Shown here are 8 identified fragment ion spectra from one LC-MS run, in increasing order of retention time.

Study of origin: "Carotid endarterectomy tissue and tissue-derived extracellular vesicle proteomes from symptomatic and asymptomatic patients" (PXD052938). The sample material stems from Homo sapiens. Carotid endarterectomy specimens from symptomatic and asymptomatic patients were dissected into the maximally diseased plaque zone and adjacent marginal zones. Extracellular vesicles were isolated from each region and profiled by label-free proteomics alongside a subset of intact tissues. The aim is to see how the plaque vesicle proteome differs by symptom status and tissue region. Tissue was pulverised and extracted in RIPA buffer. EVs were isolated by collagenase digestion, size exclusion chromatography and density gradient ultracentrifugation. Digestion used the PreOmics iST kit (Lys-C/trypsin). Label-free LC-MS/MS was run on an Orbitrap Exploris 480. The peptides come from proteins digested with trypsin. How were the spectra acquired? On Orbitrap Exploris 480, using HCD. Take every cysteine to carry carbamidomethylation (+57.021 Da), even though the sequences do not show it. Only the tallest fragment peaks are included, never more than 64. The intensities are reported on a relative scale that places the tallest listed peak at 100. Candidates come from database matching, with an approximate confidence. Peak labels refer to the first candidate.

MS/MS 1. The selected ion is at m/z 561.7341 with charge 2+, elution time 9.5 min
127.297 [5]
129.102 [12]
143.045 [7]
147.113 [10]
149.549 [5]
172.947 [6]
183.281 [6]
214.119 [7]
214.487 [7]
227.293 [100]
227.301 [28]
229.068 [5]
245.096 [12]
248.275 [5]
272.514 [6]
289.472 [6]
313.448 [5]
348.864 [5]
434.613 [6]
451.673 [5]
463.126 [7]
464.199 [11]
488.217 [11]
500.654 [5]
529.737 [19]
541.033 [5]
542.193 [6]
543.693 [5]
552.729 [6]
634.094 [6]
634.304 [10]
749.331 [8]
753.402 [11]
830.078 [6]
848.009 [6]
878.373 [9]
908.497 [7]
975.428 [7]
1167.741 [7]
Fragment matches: 147.113: y1, 464.199: y4, 634.304: y6, 749.331: y7, 878.373: y8, 975.428: y9, 488.217: y9++, 245.096: b2, 129.102: y1-H2O, 529.737: p-CH4SO++, 552.729: p-H2O++
Interpretation: M(ox)PEDGLSDDK, probability 0.99
Mass error: -0.9 ppm
Neutral mass: 1121.454 Da

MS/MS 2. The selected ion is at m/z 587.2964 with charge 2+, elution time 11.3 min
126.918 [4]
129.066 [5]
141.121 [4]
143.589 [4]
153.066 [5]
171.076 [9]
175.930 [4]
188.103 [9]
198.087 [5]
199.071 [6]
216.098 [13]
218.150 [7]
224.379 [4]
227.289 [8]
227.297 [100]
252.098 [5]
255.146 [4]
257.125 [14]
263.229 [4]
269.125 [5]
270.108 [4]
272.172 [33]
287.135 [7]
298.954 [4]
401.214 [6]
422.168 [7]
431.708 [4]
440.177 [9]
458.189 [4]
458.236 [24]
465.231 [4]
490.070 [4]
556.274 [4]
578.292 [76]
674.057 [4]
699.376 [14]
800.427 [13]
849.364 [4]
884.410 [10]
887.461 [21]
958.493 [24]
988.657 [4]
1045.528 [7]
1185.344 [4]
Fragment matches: 272.172: y2, 401.214: y3, 458.236: y4, 699.376: y6, 800.427: y7, 887.461: y8, 958.493: y9, 1045.528: y10, 216.098: b2, 287.135: b3, 255.146: y2-NH3, 198.087: b2-H2O, 199.071: b2-NH3, 269.125: b3-H2O, 270.108: b3-NH3, 458.189: b5-NH3, 884.410: b9-H2O, 188.103: a2, 578.292: p-H2O++
Interpretation: QSASTLQGEPR, probability 0.99
Mass error: -0.3 ppm
Neutral mass: 1172.578 Da

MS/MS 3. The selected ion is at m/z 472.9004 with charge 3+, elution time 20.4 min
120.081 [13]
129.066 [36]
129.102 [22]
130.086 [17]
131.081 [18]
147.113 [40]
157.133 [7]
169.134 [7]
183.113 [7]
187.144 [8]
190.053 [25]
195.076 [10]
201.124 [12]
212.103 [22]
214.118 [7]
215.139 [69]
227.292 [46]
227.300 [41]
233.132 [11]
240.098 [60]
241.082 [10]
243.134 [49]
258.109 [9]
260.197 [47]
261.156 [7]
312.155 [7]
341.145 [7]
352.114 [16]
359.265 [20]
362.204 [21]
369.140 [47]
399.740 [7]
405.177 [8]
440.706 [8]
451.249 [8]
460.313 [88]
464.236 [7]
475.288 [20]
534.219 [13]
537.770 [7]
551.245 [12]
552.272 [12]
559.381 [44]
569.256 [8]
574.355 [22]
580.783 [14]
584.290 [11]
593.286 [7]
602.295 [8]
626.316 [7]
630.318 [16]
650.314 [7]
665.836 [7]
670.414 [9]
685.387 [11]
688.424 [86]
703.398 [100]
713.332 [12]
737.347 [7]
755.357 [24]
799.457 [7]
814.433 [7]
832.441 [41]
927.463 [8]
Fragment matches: 584.290: y5, 713.332: y6, 927.463: y8, 464.236: y8++, 537.770: y9++, 602.295: y10++, 214.118: b2, 593.286: y10-H2O++, 650.314: y11-H2O++, 120.081: imm. F
Interpretation: VNEFTLESHGQR, probability 0.90
Mass error: +0.0 ppm
Neutral mass: 1415.679 Da
Apparently also in the isolation window: LEEVLTNK/2 at m/z 473.27, with 147.113: y1, 243.134: b2, 261.156: y2, 362.204: y3, 475.288: y4, 574.355: y5, 703.398: y6, 832.441: y7

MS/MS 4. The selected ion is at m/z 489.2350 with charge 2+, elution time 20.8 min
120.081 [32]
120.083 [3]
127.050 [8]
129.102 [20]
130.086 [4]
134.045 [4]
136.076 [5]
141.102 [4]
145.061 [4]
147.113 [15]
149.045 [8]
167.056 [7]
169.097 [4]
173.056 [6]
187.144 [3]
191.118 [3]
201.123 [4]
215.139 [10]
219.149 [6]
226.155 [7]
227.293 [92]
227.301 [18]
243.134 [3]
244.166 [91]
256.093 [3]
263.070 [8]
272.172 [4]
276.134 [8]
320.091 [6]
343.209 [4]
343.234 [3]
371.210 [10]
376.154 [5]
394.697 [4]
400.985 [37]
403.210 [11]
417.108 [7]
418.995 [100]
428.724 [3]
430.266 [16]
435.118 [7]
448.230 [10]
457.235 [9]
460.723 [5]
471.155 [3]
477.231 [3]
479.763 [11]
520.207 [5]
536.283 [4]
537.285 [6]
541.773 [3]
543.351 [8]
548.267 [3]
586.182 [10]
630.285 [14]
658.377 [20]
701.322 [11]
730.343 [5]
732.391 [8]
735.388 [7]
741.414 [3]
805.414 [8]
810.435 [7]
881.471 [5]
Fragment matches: 147.113: y1, 244.166: y2, 343.234: y3, 430.266: y4, 543.351: y5, 658.377: y6, 805.414: y7, 403.210: y7++, 460.723: y8++, 173.056: b2, 320.091: b3, 435.118: b4, 129.102: y1-H2O, 130.086: y1-NH3, 226.155: y2-H2O, 741.414: y7-CH4SO, 371.210: y7-CH4SO++, 394.697: y7-NH3++, 428.724: y8-CH4SO++, 256.093: b3-CH4SO, 417.108: b4-H2O, 145.061: a2, 457.235: p-CH4SO++, 376.154: int(M(ox)DI)
Interpretation: GDM(ox)DISVPK, probability 0.99
Mass error: +1.9 ppm
Neutral mass: 976.455 Da

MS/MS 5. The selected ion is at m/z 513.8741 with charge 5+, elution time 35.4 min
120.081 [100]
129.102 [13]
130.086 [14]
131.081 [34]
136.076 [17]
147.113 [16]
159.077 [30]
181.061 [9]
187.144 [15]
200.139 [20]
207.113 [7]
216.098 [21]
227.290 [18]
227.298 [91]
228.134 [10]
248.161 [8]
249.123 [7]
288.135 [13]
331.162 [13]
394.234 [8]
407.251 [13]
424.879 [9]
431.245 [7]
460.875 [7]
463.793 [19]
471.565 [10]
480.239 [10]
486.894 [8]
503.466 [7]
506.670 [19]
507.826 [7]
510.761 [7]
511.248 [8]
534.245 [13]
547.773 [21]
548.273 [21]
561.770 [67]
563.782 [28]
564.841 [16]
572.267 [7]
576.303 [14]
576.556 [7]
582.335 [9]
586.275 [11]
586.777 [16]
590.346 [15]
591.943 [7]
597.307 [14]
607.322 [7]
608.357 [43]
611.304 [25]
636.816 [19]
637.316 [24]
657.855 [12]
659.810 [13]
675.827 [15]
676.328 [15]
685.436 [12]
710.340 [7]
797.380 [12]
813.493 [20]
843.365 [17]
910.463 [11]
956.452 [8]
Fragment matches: 147.113: y1, 248.161: y2, 685.436: y6, 813.493: y7, 407.251: y7++, 463.793: y8++, 564.841: y10++, 608.357: y11++, 228.134: b2, 607.322: b5, 480.239: b9++, 561.770: b10++, 611.304: b11++, 675.827: b12++, 129.102: y1-H2O, 130.086: y1-NH3, 710.340: b13-H2O++, 200.139: a2, 136.076: imm. Y, 676.328: b12++ isotope
Interpretation: NLEHLTHGGYVESTTLQIRPATK, probability 0.99
Mass error: -0.2 ppm
Neutral mass: 2564.334 Da

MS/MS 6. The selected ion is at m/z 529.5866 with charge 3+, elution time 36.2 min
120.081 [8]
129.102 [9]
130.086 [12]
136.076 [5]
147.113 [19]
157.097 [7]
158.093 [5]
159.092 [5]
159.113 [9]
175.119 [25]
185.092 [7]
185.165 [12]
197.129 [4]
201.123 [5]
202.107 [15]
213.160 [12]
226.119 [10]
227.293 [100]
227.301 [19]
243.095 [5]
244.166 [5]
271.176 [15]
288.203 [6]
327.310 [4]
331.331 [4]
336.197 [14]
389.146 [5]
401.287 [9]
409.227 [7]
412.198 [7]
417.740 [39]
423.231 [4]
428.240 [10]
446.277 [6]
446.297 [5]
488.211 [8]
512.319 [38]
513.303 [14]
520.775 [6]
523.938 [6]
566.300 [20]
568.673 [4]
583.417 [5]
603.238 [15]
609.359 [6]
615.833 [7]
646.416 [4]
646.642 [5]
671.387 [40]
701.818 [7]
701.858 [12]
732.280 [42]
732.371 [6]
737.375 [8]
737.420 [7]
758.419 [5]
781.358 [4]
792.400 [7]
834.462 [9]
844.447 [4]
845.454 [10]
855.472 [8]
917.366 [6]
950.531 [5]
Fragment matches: 147.113: y1, 446.277: y3, 671.387: y5, 336.197: y5++, 758.419: y6, 855.472: y7, 428.240: y7++, 488.211: b4, 603.238: b5, 732.280: b6, 129.102: y1-H2O, 130.086: y1-NH3, 412.198: int(PQW), 159.092: imm. W
Interpretation: DERSDEPSPQWLK, probability 0.99
Mass error: +0.5 ppm
Neutral mass: 1585.738 Da

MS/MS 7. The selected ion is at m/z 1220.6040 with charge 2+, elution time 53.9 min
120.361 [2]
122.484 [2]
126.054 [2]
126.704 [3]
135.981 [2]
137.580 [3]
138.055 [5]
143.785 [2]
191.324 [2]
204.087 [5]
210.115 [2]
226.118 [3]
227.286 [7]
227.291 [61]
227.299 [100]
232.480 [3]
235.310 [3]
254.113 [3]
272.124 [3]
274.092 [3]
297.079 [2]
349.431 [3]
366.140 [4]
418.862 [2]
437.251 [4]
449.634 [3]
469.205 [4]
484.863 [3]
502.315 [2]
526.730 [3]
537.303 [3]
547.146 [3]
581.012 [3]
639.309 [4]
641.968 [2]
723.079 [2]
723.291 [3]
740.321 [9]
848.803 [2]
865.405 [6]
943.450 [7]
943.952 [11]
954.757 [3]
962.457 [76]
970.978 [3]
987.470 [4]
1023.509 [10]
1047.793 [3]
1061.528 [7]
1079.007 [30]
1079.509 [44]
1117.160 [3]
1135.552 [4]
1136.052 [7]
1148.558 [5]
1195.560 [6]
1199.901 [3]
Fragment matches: 437.251: y3, 639.309: y5, 865.405: y7, 962.457: y8, 1061.528: y9, 1148.558: y10, 943.450: y17++, 1079.007: y20++, 1135.552: y21++, 1023.509: b10, 537.303: b6-H2O, 254.113: int(PSS-H2O), 272.124: int(PSS), 469.205: int(PQNE), 943.952: y17++ isotope, 1079.509: y20++ isotope, 1136.052: y21++ isotope
Interpretation: GLIPSSPQNEPTASVPPESDVYR, probability 0.90
Mass error: +0.7 ppm
Neutral mass: 2439.193 Da

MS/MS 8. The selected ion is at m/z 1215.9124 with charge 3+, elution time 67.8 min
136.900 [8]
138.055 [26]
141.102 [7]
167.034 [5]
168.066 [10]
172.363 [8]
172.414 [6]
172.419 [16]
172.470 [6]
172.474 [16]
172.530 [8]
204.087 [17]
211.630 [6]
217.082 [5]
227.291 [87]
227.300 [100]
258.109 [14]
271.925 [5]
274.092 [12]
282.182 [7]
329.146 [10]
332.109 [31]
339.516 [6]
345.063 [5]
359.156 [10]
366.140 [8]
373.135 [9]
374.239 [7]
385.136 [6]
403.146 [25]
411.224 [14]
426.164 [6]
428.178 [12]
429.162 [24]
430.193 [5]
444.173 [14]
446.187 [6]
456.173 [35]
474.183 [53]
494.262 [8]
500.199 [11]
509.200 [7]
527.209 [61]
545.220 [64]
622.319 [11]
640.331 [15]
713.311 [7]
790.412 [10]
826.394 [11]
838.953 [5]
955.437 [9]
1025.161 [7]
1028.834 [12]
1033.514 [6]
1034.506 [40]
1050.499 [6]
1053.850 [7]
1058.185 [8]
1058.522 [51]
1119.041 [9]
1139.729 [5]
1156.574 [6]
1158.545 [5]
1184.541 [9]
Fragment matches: 374.239: y3, 790.412: y6, 1119.041: y19++, 217.082: b2, 332.109: b3, 403.146: b4, 474.183: b5, 545.220: b6, 713.311: b8, 826.394: b9, 955.437: b10, 1184.541: b12, 494.262: y8-NH3++, 385.136: b4-H2O, 456.173: b5-H2O, 527.209: b6-H2O, 446.187: a5, 258.109: int(DAA), 282.182: int(PAL), 329.146: int(DAAA), 359.156: int(ETQ), 373.135: int(DDAA), 411.224: int(PALE), 640.331: int(PALETQ)
Interpretation: TDDAAAPALETQPQGDEEDIASRYPTLWTEQVK, probability 0.90
Mass error: +1.0 ppm
Neutral mass: 3644.715 Da